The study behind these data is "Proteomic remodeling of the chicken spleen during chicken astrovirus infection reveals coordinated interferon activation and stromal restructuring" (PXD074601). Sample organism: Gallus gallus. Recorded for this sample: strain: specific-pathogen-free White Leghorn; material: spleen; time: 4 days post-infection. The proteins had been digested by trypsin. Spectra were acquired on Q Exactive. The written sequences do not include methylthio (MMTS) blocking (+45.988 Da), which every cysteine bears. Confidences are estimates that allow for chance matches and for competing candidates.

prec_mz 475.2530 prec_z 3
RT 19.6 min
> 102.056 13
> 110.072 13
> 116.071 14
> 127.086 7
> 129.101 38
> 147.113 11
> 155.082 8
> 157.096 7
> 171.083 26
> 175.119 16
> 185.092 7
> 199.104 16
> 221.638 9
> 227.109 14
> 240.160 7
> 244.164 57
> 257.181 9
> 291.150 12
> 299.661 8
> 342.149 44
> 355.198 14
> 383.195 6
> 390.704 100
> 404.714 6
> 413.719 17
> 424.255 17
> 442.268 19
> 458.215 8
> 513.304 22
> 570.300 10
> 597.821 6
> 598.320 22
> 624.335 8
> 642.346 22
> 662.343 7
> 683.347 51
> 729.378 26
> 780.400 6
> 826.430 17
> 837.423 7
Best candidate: KKPEDPSEAPTPK (prob. 0.99)
Monoisotopic mass: 1422.7355 Da
Share of listed intensity explained: 49%
Cleavages seen: 8 of 12
From protein: High mobility group protein HMG-I/HMG-Y (HMGA1, A0A8V1A865)
Neutral mass: 1422.737 Da
Residues the ladder does not order: P3-D5, P10-T11
Peak labels:
102.056 immonium E
129.101 b2^2
147.113 y1
157.096 internal PS-28
185.092 internal PS
221.638 y4^2
244.164 y2
291.150 b5-17^2
299.661 b5^2
355.198 internal KPE
383.195 b7-17^2
404.714 y8-18^2
413.719 y8^2
424.255 y4-18
442.268 y4
513.304 y5
598.320 b5
624.335 y6-18
642.346 y6
729.378 y7
826.430 y8